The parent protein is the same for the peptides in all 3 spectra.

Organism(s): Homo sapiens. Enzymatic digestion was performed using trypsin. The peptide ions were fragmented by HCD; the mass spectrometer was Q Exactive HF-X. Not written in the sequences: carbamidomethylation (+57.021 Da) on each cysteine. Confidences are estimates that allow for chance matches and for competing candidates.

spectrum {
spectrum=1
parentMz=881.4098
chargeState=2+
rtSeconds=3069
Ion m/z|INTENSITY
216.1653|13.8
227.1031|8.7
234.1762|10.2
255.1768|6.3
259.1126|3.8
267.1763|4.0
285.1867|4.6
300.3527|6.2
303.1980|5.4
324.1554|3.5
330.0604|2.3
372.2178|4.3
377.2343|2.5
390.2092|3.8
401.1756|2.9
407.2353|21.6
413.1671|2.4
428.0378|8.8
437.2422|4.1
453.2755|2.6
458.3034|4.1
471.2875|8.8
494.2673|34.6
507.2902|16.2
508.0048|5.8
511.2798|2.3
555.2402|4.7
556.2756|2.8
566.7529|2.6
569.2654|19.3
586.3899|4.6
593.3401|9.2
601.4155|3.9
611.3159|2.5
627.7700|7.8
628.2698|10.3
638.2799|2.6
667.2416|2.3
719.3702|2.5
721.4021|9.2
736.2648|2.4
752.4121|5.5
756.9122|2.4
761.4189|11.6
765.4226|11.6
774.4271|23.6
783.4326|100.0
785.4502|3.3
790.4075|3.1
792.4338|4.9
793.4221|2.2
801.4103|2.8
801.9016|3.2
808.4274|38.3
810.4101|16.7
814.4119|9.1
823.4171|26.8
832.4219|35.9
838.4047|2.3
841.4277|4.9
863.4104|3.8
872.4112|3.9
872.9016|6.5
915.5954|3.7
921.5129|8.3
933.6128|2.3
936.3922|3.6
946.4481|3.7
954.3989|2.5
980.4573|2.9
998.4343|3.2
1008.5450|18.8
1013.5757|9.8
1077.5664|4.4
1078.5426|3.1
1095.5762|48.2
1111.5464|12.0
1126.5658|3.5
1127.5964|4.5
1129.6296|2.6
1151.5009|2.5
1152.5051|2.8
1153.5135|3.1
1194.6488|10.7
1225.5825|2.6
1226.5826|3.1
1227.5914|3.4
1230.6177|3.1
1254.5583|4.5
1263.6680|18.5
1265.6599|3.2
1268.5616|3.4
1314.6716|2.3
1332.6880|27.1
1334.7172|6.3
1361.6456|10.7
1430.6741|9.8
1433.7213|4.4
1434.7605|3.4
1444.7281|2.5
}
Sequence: K[Label:2H(4)]TS[Phospho]S[Phospho]VSSISQVSPER[Label:13C(6)] (98%)
Annotated peaks: 407.2353 -> y3 | 494.2673 -> y4 | 593.3401 -> y5 | 721.4021 -> y6 | 808.4274 -> y7 | 921.5129 -> y8 | 1008.5450 -> y9 | 1095.5762 -> y10 | 1194.6488 -> y11 | 1361.6456 -> y12 | 234.1762 -> b2 | 401.1756 -> b3 | 667.2416 -> b5 | 954.3989 -> b8 | 1268.5616 -> b11 | 390.2092 -> y3-NH3 | 1077.5664 -> y10-H2O | 1078.5426 -> y10-NH3 | 1263.6680 -> y12-H3PO4 | 1430.6741 -> y13-H3PO4 | 216.1653 -> b2-H2O | 303.1980 -> b3-H3PO4 | 569.2654 -> b5-H3PO4 | 736.2648 -> b6-H2O | 936.3922 -> b8-H2O | 832.4219 -> p-H3PO4++ | 872.4112 -> p-H2O++ | 872.9016 -> p-NH3++ | 227.1031 -> internal PE

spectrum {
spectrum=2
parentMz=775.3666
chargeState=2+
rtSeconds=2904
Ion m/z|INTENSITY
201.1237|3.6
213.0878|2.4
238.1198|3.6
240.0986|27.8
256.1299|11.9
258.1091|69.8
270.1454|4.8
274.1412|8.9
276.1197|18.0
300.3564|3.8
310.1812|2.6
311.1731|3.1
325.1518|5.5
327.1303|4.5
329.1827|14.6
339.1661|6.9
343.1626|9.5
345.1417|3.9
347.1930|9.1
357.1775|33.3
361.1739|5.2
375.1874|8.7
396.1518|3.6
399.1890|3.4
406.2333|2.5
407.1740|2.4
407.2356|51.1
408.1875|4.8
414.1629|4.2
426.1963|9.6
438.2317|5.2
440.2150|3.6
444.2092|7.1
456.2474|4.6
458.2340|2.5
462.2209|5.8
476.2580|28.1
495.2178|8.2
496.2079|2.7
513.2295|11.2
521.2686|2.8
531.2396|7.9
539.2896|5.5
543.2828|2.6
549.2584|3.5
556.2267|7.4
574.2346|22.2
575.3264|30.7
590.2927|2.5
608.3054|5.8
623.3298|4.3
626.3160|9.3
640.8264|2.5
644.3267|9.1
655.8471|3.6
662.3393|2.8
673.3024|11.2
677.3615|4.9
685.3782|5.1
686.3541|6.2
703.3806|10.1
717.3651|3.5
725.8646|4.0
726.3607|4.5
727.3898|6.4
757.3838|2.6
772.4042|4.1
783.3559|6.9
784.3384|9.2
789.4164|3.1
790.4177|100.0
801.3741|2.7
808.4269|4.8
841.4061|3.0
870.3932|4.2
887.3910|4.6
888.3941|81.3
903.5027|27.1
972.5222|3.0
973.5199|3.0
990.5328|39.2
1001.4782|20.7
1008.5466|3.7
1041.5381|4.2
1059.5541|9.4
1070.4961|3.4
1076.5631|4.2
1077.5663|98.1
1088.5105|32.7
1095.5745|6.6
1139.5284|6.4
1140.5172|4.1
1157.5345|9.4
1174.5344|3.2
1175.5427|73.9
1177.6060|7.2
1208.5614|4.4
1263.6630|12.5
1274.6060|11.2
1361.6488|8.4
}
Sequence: TSSVSSISQVS[Phospho]PER[Label:13C(6)] (99%)
Annotated peaks: 310.1812 -> y2 | 407.2356 -> y3 | 574.2346 -> y4 | 673.3024 -> y5 | 888.3941 -> y7 | 1001.4782 -> y8 | 1088.5105 -> y9 | 1175.5427 -> y10 | 1274.6060 -> y11 | 1361.6488 -> y12 | 276.1197 -> b3 | 375.1874 -> b4 | 462.2209 -> b5 | 549.2584 -> b6 | 662.3393 -> b7 | 476.2580 -> y4-H3PO4 | 556.2267 -> y4-H2O | 575.3264 -> y5-H3PO4 | 703.3806 -> y6-H3PO4 | 783.3559 -> y6-H2O | 784.3384 -> y6-NH3 | 790.4177 -> y7-H3PO4 | 903.5027 -> y8-H3PO4 | 990.5328 -> y9-H3PO4 | 1070.4961 -> y9-H2O | 1077.5663 -> y10-H3PO4 | 1157.5345 -> y10-H2O | 539.2896 -> y10-H3PO4++ | 1263.6630 -> y12-H3PO4 | 258.1091 -> b3-H2O | 357.1775 -> b4-H2O | 444.2092 -> b5-H2O | 531.2396 -> b6-H2O | 644.3267 -> b7-H2O | 347.1930 -> a4 | 201.1237 -> internal SI | 256.1299 -> internal SSV-H2O | 274.1412 -> internal SSV | 311.1731 -> internal ISQ-H2O | 329.1827 -> internal ISQ | 361.1739 -> internal SSVS

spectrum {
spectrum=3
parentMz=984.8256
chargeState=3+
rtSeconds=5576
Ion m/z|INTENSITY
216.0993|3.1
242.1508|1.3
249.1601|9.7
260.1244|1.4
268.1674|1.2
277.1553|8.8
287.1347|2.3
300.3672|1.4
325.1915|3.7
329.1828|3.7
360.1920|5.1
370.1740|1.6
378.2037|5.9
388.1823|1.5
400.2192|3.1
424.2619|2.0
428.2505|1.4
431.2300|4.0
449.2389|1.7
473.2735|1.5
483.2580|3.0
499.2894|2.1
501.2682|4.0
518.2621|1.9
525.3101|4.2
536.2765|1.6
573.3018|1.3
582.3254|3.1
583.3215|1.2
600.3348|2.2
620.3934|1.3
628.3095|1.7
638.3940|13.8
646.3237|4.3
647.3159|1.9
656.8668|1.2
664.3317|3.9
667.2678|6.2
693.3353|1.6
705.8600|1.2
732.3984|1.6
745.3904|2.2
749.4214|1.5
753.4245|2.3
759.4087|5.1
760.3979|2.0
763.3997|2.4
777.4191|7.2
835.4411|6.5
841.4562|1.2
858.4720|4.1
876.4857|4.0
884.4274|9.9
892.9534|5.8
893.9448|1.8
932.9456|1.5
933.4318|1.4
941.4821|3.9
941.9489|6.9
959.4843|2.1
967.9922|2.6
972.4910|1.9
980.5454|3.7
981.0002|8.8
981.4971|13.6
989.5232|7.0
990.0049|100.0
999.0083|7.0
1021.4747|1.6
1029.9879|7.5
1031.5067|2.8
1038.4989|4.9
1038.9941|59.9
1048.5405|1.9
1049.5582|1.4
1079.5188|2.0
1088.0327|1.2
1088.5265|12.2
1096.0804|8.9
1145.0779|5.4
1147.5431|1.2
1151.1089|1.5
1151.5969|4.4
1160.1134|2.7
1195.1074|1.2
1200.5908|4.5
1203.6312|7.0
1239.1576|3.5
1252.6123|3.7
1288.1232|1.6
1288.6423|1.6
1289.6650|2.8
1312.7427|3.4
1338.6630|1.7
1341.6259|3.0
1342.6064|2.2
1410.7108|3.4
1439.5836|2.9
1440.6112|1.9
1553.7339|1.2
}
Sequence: YLTASQLVPPDNQDTR[Label:13C(6)]S[Phospho]NLDITVGSR[Label:13C(6)] (95%)
Annotated peaks: 268.1674 -> y2 | 325.1915 -> y3 | 424.2619 -> y4 | 525.3101 -> y5 | 638.3940 -> y6 | 753.4245 -> y7 | 980.5454 -> y9 | 1147.5431 -> y10 | 1410.7108 -> y12 | 705.8600 -> y12++ | 884.4274 -> y15++ | 941.9489 -> y16++ | 1038.9941 -> y18++ | 1088.5265 -> y19++ | 1145.0779 -> y20++ | 1252.6123 -> y22++ | 1288.1232 -> y23++ | 1338.6630 -> y24++ | 277.1553 -> b2 | 378.2037 -> b3 | 449.2389 -> b4 | 536.2765 -> b5 | 664.3317 -> b6 | 777.4191 -> b7 | 876.4857 -> b8 | 620.3934 -> y6-H2O | 1049.5582 -> y10-H3PO4 | 1312.7427 -> y12-H3PO4 | 656.8668 -> y12-H3PO4++ | 835.4411 -> y15-H3PO4++ | 892.9534 -> y16-H3PO4++ | 932.9456 -> y16-H2O++ | 933.4318 -> y16-NH3++ | 941.4821 -> y17-H3PO4++ | 990.0049 -> y18-H3PO4++ | 1029.9879 -> y18-H2O++ | 1079.5188 -> y19-H2O++ | 1096.0804 -> y20-H3PO4++ | 1160.1134 -> y21-H3PO4++ | 1200.5908 -> y21-NH3++ | 1203.6312 -> y22-H3PO4++ | 1239.1576 -> y23-H3PO4++ | 1289.6650 -> y24-H3PO4++ | 360.1920 -> b3-H2O | 431.2300 -> b4-H2O | 518.2621 -> b5-H2O | 646.3237 -> b6-H2O | 647.3159 -> b6-NH3 | 759.4087 -> b7-H2O | 760.3979 -> b7-NH3 | 858.4720 -> b8-H2O | 249.1601 -> a2 | 749.4214 -> a7 | 216.0993 -> internal SQ | 242.1508 -> internal QL | 260.1244 -> internal TAS | 287.1347 -> internal ASQ | 329.1828 -> internal SQL | 388.1823 -> internal TASQ | 400.2192 -> internal ASQL | 428.2505 -> internal SQLV | 667.2678 -> internal PPDNQD

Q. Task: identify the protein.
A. Phosphatidylinositol 4-kinase alpha (PI4KA, P42356).